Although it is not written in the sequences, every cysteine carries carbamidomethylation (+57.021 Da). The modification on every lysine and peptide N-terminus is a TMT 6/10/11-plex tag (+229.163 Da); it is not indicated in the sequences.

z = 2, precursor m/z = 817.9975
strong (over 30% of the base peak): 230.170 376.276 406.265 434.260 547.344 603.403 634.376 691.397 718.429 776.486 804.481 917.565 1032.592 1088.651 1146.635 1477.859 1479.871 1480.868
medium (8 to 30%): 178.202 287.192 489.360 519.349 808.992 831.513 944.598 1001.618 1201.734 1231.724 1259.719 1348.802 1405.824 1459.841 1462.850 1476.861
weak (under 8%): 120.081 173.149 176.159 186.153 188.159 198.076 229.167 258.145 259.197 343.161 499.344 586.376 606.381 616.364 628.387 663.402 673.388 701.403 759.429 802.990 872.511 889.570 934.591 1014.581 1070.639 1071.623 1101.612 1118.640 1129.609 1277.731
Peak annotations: 1032.592 = b8 | 603.403 = y3 | 230.170 = intact tag | 376.276 = y1 | 804.481 = b6 | 1146.635 = b9 | 434.260 = b2 | 691.397 = b5 | 547.344 = b3 | 1088.651 = y8 | 406.265 = a2 | 776.486 = a6 | 718.429 = y4 | 634.376 = b4 | 917.565 = b7 | 831.513 = y5 | 1001.618 = y7 | 287.192 = b1 | 489.360 = y2 | 1259.719 = b10 | 519.349 = a3 | 1201.734 = y9 | 808.992 = parent-H2O^2 | 1231.724 = a10 | 1348.802 = y10 | 944.598 = y6 | 606.381 = a4 | 1118.640 = a9 | 259.197 = a1 | 889.570 = a7 | 673.388 = b5-H2O | 586.376 = y3-NH3 | 663.402 = a5 | 120.081 = imm F | 616.364 = b4-H2O | 1070.639 = y8-H2O | 343.161 = internal LDN | 258.145 = internal LSG | 701.403 = y4-NH3 | 1071.623 = y8-NH3 | 1129.609 = b9-NH3 | 1014.581 = b8-H2O
Plausible peptides:
1) GFLSGLLDNIK (firm, 99%)
PTMs: only the fixed ones; Formula: C70[13C]8H129N15[15N]2O20; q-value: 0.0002; Precursor neutral mass: 1633.980 Da; Residues whose order the peaks leave open: none

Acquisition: Origin (species): Mus musculus. Conditions of this sample: run type: fraction series; material: liver; genotype: Hlcs floxed; time: 24 h fasted; tmt mix: eGFP-injected control and iCre-injected Hlcs liver knockout; fraction: 24. Proteins were cut into peptides with trypsin. The measurements used Orbitrap Fusion Lumos as the mass spectrometer and HCD for fragmentation.